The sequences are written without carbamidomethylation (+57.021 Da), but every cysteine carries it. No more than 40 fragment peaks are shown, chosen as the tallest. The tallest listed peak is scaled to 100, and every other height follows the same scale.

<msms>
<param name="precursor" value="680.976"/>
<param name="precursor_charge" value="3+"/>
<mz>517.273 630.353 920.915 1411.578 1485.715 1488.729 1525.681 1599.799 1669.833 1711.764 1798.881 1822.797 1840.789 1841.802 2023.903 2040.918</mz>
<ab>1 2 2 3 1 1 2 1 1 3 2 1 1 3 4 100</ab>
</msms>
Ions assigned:
- 517.273: y5
- 630.353: y6
- 920.915: y16²⁺
- 1411.578: b12
- 1525.681: y13
- 1711.764: y15
- 1822.797: y16-H2O
- 1840.789: y16
- 1841.802: y16 13C
- 2040.918: precursor
Possible identities:
1. SLEADLMQLQEDLAAAER + a calcium ion in place of two protons (+37.947 Da) (site open), possible, 40%
2. other, possible, 60%
Measured neutral mass: 2039.906 Da

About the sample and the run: Organism of origin: Mus musculus. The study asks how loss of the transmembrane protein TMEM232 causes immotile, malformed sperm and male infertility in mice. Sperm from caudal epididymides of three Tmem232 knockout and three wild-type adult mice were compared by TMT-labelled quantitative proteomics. Experimental condition: material: sperm from caudal epididymis; time: 8 weeks old; multiplexed genotypes: Tmem232 knockout and wild type. The peptides come from proteins digested with trypsin. Spectrometer: timsTOF Pro. The peak lists were processed by MaxQuant, which moves fragments of known charge to their 1+ m/z.